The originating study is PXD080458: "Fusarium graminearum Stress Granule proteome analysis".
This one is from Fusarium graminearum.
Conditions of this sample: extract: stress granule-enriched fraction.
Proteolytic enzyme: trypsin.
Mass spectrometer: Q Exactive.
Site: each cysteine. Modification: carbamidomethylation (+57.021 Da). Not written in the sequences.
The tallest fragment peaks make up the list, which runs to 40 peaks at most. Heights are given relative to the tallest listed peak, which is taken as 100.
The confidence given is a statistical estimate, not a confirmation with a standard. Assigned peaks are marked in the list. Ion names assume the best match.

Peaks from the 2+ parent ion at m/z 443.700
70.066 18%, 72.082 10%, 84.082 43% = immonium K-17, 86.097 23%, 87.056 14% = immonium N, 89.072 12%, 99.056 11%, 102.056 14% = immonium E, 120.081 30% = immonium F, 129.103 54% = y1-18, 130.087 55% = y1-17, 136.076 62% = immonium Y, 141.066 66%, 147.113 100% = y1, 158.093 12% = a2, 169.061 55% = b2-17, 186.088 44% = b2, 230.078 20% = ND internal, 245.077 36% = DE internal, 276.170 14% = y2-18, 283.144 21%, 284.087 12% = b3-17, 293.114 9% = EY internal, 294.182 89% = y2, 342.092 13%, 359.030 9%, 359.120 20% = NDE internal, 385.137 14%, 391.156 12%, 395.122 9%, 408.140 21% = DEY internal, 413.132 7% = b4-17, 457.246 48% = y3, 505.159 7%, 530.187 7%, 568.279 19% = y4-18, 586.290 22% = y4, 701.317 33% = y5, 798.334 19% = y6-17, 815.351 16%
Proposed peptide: ANDEYFK (confidence 0.99)
Chemical formula: C40H55N9O14; Precursor neutral mass: 885.385 Da; Order not fixed by the main ion series: A1-N2